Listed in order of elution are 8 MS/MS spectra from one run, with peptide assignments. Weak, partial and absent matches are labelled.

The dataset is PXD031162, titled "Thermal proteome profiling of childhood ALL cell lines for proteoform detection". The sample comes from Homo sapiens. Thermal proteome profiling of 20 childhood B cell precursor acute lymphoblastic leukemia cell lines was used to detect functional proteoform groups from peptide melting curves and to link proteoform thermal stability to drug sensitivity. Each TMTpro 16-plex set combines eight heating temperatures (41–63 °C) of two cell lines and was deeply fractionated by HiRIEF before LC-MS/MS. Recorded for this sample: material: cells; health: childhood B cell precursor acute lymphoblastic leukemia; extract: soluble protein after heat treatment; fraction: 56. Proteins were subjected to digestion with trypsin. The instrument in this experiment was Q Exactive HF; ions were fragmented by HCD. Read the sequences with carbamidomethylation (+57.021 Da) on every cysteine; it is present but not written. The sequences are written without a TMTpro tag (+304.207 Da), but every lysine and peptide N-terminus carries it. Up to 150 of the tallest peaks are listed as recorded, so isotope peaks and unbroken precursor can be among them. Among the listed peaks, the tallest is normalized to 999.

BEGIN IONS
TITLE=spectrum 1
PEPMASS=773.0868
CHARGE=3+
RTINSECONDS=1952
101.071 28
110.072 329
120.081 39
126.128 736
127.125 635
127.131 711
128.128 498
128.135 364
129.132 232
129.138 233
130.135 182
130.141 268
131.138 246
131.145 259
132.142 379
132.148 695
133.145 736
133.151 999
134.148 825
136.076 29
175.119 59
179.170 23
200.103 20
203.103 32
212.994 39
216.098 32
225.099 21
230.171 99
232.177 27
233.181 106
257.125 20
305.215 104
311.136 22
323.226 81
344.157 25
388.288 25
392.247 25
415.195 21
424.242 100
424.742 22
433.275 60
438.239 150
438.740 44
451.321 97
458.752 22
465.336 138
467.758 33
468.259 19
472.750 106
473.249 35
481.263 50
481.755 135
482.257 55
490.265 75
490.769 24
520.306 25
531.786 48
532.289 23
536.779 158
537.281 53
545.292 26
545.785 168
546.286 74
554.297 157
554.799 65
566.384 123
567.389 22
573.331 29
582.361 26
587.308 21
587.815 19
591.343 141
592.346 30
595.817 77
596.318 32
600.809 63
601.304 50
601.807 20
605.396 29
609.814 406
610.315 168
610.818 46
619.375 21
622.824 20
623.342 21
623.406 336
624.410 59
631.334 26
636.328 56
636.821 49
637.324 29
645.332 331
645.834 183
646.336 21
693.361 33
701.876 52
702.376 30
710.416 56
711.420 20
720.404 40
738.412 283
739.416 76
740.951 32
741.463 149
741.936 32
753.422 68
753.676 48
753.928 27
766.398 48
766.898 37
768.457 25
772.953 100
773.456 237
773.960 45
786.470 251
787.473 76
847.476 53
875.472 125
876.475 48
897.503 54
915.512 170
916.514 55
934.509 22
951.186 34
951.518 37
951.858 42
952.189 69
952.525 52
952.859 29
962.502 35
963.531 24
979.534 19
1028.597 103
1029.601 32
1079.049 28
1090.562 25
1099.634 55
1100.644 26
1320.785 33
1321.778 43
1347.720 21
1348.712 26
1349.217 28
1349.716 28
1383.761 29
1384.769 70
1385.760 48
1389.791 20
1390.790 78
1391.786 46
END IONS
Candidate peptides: not identified

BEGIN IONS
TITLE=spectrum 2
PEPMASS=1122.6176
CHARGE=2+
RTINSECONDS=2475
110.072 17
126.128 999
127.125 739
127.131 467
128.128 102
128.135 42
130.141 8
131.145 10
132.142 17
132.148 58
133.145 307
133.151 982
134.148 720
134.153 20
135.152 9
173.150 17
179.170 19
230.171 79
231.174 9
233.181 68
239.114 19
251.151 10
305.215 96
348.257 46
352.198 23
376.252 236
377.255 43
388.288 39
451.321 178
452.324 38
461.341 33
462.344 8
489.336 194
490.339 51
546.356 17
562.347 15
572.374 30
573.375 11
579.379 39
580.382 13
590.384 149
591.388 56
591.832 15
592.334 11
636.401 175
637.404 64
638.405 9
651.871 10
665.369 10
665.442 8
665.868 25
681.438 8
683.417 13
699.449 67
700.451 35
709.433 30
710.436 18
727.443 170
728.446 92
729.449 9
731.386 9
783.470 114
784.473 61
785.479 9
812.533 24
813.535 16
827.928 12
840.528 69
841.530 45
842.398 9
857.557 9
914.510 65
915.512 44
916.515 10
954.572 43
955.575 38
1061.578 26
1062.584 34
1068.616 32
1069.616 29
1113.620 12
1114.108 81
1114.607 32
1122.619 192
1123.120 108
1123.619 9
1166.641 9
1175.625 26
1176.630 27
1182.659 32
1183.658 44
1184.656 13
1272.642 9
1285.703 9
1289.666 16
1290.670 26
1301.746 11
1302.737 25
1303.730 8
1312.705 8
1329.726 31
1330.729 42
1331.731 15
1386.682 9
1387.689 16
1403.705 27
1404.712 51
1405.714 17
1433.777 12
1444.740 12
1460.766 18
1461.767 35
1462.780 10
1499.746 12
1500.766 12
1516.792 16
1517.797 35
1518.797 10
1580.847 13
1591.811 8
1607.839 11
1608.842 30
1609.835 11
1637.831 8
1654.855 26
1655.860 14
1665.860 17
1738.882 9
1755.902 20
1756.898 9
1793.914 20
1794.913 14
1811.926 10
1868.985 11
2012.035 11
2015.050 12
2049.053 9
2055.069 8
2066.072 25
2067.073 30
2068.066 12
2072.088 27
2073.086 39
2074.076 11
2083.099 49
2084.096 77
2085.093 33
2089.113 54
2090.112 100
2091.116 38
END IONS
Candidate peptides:
#1 AITHLNNN(+0.98)FMFGQK, probability 0.60
#2 AITHLNN(+0.98)NFMFGQK, probability 0.20
#3 AITHLN(+0.98)NNFMFGQK, probability 0.05
#4 something else, probability 0.15
Localization is not certain.
Protein's organism: Homo sapiens
Fragment matches (best match): imm(H) 110.07, reporter ion 126.13, reporter ion 127.13, reporter ion 127.13, reporter ion 128.13, reporter ion 128.14, reporter ion 130.14, reporter ion 131.15, reporter ion 132.14, reporter ion 132.15, reporter ion 133.15, reporter ion 133.15, reporter ion 134.15, reporter ion 134.15, reporter ion 135.15, TH internal 239.11, HL internal 251.15, intact tag 305.22, a1 348.26, b1 376.25, b1 iso1 377.26, y1 451.32, y1 iso1 452.32, a2 461.34, a2 iso1 462.34, b2 489.34, b2 iso1 490.34, y2-NH3 562.35, b3-H2O 572.37, b3-H2O iso1 573.38, y2 579.38, y2 iso1 580.38, b3 590.38, b3 iso1 591.39, y3 636.40, y3 iso1 637.40, y3 iso2 638.41, b9++ 665.87, b4-H2O 709.43, b4-H2O iso1 710.44, b4 727.44, b4 iso1 728.45, b4 iso2 729.45, b10++ 731.39, y4 783.47, y4 iso1 784.47, y4 iso2 785.48, y11++ 827.93, b5 840.53, b5 iso1 841.53, y5 914.51, y5 iso1 915.51, y5 iso2 916.52, b6 954.57, b6 iso1 955.58, y6 1061.58, y6 iso1 1062.58, b7 1068.62, b7 iso1 1069.62, precursor-H2O++ 1113.62, precursor-NH3++ 1114.11, precursor-NH3++ iso1 1114.61, precursor++ 1122.62, precursor++ iso1 1123.12, precursor++ iso2 1123.62, b8-NH3 1166.64, y7 1176.63, b8 1183.66, b8 iso1 1184.66, y8 1290.67, b9-H2O 1312.71, b9 1330.73, b9 iso1 1331.73, y9-NH3 1387.69, y9 1404.71, y9 iso1 1405.71, b10-NH3 1444.74, b10 1461.77, b10 iso1 1462.78, y10 1517.80, y10 iso1 1518.80, a11 1580.85, b11-NH3 1591.81, b11 1608.84, b11 iso1 1609.84, y11-NH3 1637.83, y11 1654.86, y11 iso1 1655.86, b12 1665.86, y12-NH3 1738.88, y12 1755.90, y12 iso1 1756.90, b13 1793.91, b13 iso1 1794.91, y13 1868.99

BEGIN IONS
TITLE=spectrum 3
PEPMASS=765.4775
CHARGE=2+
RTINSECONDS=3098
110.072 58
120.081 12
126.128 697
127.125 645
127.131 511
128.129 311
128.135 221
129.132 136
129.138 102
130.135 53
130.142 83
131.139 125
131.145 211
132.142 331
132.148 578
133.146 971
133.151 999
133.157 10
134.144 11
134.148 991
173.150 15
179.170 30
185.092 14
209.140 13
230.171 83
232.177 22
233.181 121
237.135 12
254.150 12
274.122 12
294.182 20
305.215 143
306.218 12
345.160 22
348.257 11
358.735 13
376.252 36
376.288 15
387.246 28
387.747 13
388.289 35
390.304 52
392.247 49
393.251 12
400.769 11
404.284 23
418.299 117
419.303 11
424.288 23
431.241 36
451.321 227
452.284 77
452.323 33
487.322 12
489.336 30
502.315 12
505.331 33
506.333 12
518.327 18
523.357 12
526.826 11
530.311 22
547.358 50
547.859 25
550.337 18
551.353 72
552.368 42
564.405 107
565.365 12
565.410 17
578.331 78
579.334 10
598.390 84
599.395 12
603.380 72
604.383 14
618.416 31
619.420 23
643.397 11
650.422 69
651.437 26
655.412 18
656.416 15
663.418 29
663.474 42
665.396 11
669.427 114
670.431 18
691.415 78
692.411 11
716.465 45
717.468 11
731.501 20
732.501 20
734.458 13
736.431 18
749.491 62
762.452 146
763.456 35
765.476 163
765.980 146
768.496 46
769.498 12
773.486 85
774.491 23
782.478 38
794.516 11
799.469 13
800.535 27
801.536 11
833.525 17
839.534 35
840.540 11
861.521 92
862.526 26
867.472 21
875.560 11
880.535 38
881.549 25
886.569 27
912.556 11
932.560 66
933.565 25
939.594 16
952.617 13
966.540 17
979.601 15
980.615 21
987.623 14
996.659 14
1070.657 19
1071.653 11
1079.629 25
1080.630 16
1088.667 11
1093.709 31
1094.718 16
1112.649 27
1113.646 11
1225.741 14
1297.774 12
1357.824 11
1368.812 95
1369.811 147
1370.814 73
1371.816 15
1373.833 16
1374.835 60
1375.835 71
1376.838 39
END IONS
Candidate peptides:
#1 LCLAVAFK, probability 0.99
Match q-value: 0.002 | Protein's organism: Homo sapiens
Fragment matches: imm(F) 120.08, reporter ion 126.13, reporter ion 127.13, reporter ion 127.13, reporter ion 128.13, reporter ion 128.14, reporter ion 129.13, reporter ion 129.14, reporter ion 130.14, reporter ion 130.14, reporter ion 131.14, reporter ion 131.15, reporter ion 132.14, reporter ion 132.15, reporter ion 133.15, reporter ion 133.15, reporter ion 133.16, reporter ion 134.14, reporter ion 134.15, intact tag 305.22, intact tag iso1 306.22, CLA internal 345.16, a1 390.30, b1 418.30, b1 iso1 419.30, y1 451.32, y1 iso1 452.32, a2 550.34, b2 578.33, b2 iso1 579.33, y2 598.39, y2 iso1 599.40, a3 663.42, y3 669.43, y3 iso1 670.43, b3 691.42, a4 734.46, b4 762.45, b4 iso1 763.46, precursor++ 765.48, precursor++ iso1 765.98, y4 768.50, y4 iso1 769.50, a5 833.53, y5 839.53, y5 iso1 840.54, b5 861.52, b5 iso1 862.53, b6 932.56, b6 iso1 933.57, y6 952.62, b7 1079.63, b7 iso1 1080.63, y7 1112.65, y7 iso1 1113.65

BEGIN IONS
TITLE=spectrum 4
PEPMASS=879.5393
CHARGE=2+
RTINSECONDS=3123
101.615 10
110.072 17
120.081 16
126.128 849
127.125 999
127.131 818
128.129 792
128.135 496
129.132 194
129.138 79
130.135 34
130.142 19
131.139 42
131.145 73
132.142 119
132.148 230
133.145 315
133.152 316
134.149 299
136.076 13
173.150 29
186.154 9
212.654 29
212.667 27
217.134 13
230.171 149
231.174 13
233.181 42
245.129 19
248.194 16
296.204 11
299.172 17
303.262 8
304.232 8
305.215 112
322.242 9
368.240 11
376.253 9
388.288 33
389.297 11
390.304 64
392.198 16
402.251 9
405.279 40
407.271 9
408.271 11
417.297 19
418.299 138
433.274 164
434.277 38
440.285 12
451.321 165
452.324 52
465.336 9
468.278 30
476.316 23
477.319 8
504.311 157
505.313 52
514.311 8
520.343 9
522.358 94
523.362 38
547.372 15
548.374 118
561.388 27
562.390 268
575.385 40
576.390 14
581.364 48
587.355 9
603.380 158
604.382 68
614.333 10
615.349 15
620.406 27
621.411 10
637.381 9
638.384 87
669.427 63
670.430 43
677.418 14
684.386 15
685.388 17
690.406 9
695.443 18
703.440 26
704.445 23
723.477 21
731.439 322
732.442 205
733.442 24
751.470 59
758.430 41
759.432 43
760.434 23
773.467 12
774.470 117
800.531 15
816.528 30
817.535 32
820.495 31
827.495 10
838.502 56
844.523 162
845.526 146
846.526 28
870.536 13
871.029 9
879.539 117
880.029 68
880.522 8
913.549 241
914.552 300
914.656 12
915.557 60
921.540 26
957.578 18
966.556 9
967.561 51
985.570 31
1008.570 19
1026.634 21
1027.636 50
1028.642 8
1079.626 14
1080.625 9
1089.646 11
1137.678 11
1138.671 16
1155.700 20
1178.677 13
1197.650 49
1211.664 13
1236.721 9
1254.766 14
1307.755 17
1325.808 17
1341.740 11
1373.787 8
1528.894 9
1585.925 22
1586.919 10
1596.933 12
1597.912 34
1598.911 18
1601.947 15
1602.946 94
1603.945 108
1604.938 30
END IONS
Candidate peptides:
#1 QAVQIPFFAK as its M+1 isotope, probability 0.99
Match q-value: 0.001 | Protein's organism: Homo sapiens
Fragment matches: imm(F) 120.08, reporter ion 126.13, reporter ion 127.13, reporter ion 127.13, reporter ion 128.13, reporter ion 128.14, reporter ion 129.13, reporter ion 129.14, reporter ion 130.14, reporter ion 130.14, reporter ion 131.14, reporter ion 131.15, reporter ion 132.14, reporter ion 132.15, reporter ion 133.15, reporter ion 133.15, reporter ion 134.15, AVQ internal 299.17, intact tag 305.22, PFF internal 392.20, a1 405.28, b1 433.27, b1 iso1 434.28, y1 451.32, y1 iso1 452.32, a2 476.32, a2 iso1 477.32, b2 504.31, b2 iso1 505.31, y2 522.36, y2 iso1 523.36, a3 575.39, a3 iso1 576.39, b3 603.38, b3 iso1 604.38, y3 669.43, y3 iso1 670.43, a4 703.44, a4 iso1 704.45, b4 731.44, b4 iso1 732.44, b4 iso2 733.44, a5 816.53, a5 iso1 817.54, b5-NH3 827.50, b5 844.52, b5 iso1 845.53, b5 iso2 846.53, y5 913.55, y5 iso1 914.55, y5 iso2 915.56, y6 1026.63, y6 iso1 1027.64, y6 iso2 1028.64

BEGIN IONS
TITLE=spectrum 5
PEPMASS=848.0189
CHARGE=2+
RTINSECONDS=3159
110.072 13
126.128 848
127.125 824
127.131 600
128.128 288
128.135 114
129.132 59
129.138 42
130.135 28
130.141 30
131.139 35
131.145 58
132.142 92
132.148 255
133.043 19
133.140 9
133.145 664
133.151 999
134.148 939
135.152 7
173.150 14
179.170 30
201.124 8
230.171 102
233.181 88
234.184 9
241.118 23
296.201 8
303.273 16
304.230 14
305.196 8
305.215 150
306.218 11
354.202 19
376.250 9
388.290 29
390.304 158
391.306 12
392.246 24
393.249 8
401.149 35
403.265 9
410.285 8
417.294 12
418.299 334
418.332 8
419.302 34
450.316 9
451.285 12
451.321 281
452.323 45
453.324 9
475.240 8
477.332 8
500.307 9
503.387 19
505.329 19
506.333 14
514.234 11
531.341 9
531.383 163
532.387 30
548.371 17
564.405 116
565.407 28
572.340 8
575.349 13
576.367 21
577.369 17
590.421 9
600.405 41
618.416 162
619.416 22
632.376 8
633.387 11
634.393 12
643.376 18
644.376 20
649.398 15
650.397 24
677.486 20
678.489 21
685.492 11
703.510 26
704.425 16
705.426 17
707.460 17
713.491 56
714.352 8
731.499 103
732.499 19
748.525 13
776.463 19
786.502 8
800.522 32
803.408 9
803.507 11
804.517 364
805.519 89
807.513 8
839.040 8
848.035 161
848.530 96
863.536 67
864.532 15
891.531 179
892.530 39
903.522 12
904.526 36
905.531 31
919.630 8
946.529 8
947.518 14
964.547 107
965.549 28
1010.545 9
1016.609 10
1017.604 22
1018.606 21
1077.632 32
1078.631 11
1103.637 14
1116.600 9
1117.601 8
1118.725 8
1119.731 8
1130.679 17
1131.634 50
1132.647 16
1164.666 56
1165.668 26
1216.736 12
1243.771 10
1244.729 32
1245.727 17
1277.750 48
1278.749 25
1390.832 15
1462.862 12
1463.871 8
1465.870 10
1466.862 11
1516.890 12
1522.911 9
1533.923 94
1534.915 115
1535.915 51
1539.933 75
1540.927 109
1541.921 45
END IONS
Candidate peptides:
#1 ILSLCPE(+14.02)IK, probability 0.90
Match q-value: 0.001 | Protein's organism: Homo sapiens
Fragment matches: reporter ion 126.13, reporter ion 127.13, reporter ion 127.13, reporter ion 128.13, reporter ion 128.14, reporter ion 129.13, reporter ion 129.14, reporter ion 130.14, reporter ion 130.14, reporter ion 131.14, reporter ion 131.15, reporter ion 132.14, reporter ion 132.15, imm(C(cam)) 133.04, reporter ion 133.14, reporter ion 133.15, reporter ion 133.15, reporter ion 134.15, reporter ion 135.15, LS internal 201.12, PE(+14.02) internal 241.12, intact tag 305.22, intact tag iso1 306.22, PE(+14.02)I internal 354.20, a1 390.30, a1 iso1 391.31, CPE(+14.02) internal 401.15, b1 418.30, b1 iso1 419.30, y1 451.32, y1 iso1 452.32, y1 iso2 453.32, a2 503.39, LCPE(+14.02) internal 514.23, b2 531.38, b2 iso1 532.39, y2 564.41, y2 iso1 565.41, a3 590.42, b3-H2O 600.41, b3 618.42, b3 iso1 619.42, y3 707.46, b4-H2O 713.49, b4 731.50, b4 iso1 732.50, y4-H2O 786.50, y4 804.52, y4 iso1 805.52, a5 863.54, a5 iso1 864.53, b5 891.53, b5 iso1 892.53, y5-H2O 946.53, y5-NH3 947.52, y5 964.55, y5 iso1 965.55, y6 1077.63, y6 iso1 1078.63, b7 1131.63, b7 iso1 1132.65, y7 1164.67, y7 iso1 1165.67, a8 1216.74, b8 1244.73, b8 iso1 1245.73, y8 1277.75, y8 iso1 1278.75

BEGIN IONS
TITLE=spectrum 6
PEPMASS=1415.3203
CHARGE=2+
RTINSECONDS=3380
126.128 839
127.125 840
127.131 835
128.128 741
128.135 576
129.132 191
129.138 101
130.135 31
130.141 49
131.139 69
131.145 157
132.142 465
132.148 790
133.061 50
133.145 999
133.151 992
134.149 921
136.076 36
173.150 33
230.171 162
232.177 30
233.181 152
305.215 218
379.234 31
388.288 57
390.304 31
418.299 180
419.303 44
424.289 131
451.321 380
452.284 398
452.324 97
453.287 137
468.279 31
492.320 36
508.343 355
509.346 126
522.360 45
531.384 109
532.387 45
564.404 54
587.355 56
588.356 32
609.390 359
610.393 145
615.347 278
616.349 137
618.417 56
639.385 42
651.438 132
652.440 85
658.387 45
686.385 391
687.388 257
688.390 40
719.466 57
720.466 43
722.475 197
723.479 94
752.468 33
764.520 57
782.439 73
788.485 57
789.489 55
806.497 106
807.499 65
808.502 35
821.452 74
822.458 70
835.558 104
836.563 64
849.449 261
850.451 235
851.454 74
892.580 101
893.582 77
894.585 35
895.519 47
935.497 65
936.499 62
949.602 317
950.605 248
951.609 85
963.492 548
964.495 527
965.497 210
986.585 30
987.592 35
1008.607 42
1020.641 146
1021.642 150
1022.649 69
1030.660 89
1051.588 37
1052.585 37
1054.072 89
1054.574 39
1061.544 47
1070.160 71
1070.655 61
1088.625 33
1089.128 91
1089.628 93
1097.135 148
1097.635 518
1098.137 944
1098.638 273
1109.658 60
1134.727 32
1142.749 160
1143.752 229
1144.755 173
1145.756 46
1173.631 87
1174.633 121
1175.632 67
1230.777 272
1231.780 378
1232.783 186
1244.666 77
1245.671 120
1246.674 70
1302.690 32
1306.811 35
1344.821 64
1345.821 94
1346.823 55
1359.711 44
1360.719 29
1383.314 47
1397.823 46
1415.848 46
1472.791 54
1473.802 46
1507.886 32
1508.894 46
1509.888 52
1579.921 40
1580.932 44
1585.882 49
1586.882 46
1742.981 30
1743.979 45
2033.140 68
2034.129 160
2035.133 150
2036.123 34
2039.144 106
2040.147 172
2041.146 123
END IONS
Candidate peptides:
#1 LLSTSPM(+15.99)PTVSSYPPLAISLK as its M+3 isotope, probability 0.90
Protein's organism: Homo sapiens
Fragment matches: reporter ion 126.13, reporter ion 127.13, reporter ion 127.13, reporter ion 128.13, reporter ion 128.14, reporter ion 129.13, reporter ion 129.14, reporter ion 130.14, reporter ion 130.14, reporter ion 131.14, reporter ion 131.15, reporter ion 132.14, reporter ion 132.15, reporter ion 133.15, reporter ion 133.15, reporter ion 134.15, imm(Y) 136.08, intact tag 305.22, a1 390.30, b1 418.30, b1 iso1 419.30, y1 451.32, y1 iso1 452.32, b2 531.38, b2 iso1 532.39, y2 564.40, b3 618.42, y3 651.44, y3 iso1 652.44, b4 719.47, b4 iso1 720.47, y4 764.52, b5-H2O 788.49, b5-H2O iso1 789.49, b5 806.50, b5 iso1 807.50, b5 iso2 808.50, y5 835.56, y5 iso1 836.56, b7-CH4SO 986.59, b7-CH4SO iso1 987.59, y8 1142.75, y8 iso1 1143.75, y8 iso2 1144.76, y8 iso3 1145.76

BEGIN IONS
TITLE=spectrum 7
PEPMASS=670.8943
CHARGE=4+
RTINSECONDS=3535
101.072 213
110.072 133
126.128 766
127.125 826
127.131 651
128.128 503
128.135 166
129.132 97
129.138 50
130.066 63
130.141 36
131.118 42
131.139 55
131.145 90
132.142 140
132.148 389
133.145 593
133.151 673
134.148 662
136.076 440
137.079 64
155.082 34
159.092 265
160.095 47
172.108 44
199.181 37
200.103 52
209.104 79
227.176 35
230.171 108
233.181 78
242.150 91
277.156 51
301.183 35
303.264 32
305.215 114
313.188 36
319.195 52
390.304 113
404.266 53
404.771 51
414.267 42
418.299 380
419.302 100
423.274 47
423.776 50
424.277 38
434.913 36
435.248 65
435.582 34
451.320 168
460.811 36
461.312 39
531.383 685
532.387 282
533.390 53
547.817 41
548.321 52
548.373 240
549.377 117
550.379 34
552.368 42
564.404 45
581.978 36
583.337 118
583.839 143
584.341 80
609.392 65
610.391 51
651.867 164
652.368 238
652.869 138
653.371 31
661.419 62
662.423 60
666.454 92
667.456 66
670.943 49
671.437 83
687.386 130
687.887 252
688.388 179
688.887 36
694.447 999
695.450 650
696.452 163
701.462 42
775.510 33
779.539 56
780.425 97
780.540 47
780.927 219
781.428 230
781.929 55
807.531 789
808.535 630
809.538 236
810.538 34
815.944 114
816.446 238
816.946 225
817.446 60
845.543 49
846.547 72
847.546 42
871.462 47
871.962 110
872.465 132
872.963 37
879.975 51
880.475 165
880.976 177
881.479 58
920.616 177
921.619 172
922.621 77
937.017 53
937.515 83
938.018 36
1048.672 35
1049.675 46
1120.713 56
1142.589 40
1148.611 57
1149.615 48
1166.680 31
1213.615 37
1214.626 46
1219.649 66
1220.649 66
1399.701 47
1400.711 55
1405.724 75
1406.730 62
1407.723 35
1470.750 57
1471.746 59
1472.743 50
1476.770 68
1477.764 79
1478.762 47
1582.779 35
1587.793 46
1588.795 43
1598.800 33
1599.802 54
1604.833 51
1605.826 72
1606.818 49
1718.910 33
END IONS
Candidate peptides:
#1 ILYLIQAWAHAFRNEPK as its M+2 isotope, probability 0.99
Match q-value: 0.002 | Protein's organism: Homo sapiens
Fragment matches: imm(Q) 101.07, imm(H) 110.07, reporter ion 126.13, reporter ion 127.13, reporter ion 127.13, reporter ion 128.13, reporter ion 128.14, reporter ion 129.13, reporter ion 129.14, reporter ion 130.14, reporter ion 131.14, reporter ion 131.15, reporter ion 132.14, reporter ion 132.15, reporter ion 133.15, reporter ion 133.15, reporter ion 134.15, imm(Y) 136.08, imm(Y) iso1 137.08, imm(W) 159.09, imm(W) iso1 160.10, QA-CO internal 172.11, LI-CO internal 199.18, QA internal 200.10, AH internal 209.10, LI internal 227.18, IQ internal 242.15, LY internal 277.16, intact tag 305.22, IQA internal 313.19, a1 390.30, b1 418.30, b1 iso1 419.30, y8+++ 434.91, y8+++ iso1 435.25, y8+++ iso2 435.58, y1 451.32, b2 531.38, b2 iso1 532.39, b2 iso2 533.39, y6++ 547.82, y6++ iso1 548.32, y2 548.37, y2 iso1 549.38, y2 iso2 550.38, y7++ 583.34, y7++ iso1 583.84, y7++ iso2 584.34, y8++ 651.87, y8++ iso1 652.37, y8++ iso2 652.87, y8++ iso3 653.37, a3 666.45, a3 iso1 667.46, y9++ 687.39, y9++ iso1 687.89, y9++ iso2 688.39, y9++ iso3 688.89, b3 694.45, b3 iso1 695.45, b3 iso2 696.45, a4 779.54, y10++ 780.43, a4 iso1 780.54, y10++ iso1 780.93, y10++ iso2 781.43, y10++ iso3 781.93, b4 807.53, b4 iso1 808.54, b4 iso2 809.54, b4 iso3 810.54, y11++ 815.94, y11++ iso1 816.45, y11++ iso2 816.95, y11++ iso3 817.45, y12-NH3++ 871.46, y12-NH3++ iso1 871.96, y12-NH3++ iso2 872.47, y12-NH3++ iso3 872.96, y12++ 879.98, y12++ iso1 880.48, y12++ iso2 880.98, y12++ iso3 881.48, b5 920.62, b5 iso1 921.62, b5 iso2 922.62, b6 1048.67, b6 iso1 1049.68

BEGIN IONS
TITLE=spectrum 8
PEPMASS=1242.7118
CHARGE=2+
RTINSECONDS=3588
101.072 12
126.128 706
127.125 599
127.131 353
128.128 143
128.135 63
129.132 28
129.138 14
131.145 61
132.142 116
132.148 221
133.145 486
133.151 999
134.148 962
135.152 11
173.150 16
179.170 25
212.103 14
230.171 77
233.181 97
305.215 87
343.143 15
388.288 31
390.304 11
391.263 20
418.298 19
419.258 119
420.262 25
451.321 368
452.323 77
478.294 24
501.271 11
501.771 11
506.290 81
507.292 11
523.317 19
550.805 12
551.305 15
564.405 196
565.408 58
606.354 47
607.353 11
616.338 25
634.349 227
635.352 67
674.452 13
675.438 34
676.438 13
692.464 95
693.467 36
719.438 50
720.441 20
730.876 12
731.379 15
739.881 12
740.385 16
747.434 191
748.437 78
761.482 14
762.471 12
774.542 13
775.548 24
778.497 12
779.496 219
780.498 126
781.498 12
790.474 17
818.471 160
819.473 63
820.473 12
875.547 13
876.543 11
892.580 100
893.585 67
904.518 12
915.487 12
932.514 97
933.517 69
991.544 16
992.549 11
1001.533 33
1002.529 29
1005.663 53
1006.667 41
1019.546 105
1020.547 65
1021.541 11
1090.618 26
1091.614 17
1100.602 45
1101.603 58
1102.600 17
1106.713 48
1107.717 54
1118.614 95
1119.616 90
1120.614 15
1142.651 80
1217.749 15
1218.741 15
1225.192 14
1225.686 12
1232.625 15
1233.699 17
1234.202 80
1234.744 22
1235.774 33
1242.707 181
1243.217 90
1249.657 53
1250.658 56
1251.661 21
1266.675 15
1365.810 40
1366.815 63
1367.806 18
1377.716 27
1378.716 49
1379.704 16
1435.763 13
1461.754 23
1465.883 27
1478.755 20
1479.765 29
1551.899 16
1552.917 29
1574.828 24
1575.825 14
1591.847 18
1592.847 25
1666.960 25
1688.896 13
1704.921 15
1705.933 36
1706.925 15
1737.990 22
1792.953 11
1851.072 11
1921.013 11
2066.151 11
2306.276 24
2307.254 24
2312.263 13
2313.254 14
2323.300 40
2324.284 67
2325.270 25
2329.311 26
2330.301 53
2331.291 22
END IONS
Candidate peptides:
#1 NSQLANSVMQ(+0.98)TLLSQLK, probability 0.95
#2 NSQLANSVMQTLLSQLK as its M+1 isotope, probability 0.05
Deamidation and a 13C precursor both add about 1 Da.
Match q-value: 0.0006 | Protein's organism: Homo sapiens
Fragment matches (best match): imm(Q) 101.07, reporter ion 126.13, reporter ion 127.13, reporter ion 127.13, reporter ion 128.13, reporter ion 128.14, reporter ion 129.13, reporter ion 129.14, reporter ion 131.15, reporter ion 132.14, reporter ion 132.15, reporter ion 133.15, reporter ion 133.15, reporter ion 134.15, reporter ion 135.15, intact tag 305.22, a1 391.26, b1 419.26, b1 iso1 420.26, y1 451.32, y1 iso1 452.32, a2 478.29, b2 506.29, b2 iso1 507.29, y2 564.41, y2 iso1 565.41, a3 606.35, a3 iso1 607.35, b3-H2O 616.34, b3 634.35, b3 iso1 635.35, y3-H2O 674.45, y3-NH3 675.44, y3-NH3 iso1 676.44, y3 692.46, y3 iso1 693.47, a4 719.44, a4 iso1 720.44, b4 747.43, b4 iso1 748.44, y4-H2O 761.48, y4-NH3 762.47, y4 779.50, y4 iso1 780.50, y4 iso2 781.50, a5 790.47, b5 818.47, b5 iso1 819.47, b5 iso2 820.47, y5-NH3 875.55, y5-NH3 iso1 876.54, y5 892.58, y5 iso1 893.59, a6 904.52, b6-NH3 915.49, b6 932.51, b6 iso1 933.52, b7-H2O 1001.53, b7-H2O iso1 1002.53, y6 1005.66, y6 iso1 1006.67, b7 1019.55, b7 iso1 1020.55, a8 1090.62, a8 iso1 1091.61, b8-H2O 1100.60, b8-H2O iso1 1101.60, b8-H2O iso2 1102.60, y7 1106.71, y7 iso1 1107.72, b8 1118.61, b8 iso1 1119.62, b8 iso2 1120.61, y8-H2O 1217.75, y8-NH3 1218.74, b9-NH3 1232.63, precursor-H2O++ 1233.70, precursor-NH3++ 1234.20, precursor++ 1242.71, precursor++ iso1 1243.22, b9 1249.66, b9 iso1 1250.66, b9 iso2 1251.66, b12-H2O 1574.83, b12-H2O iso1 1575.83, b13-NH3 1688.90, y13 1737.99, b14 1792.95, y14 1851.07, b15 1921.01, y16 2066.15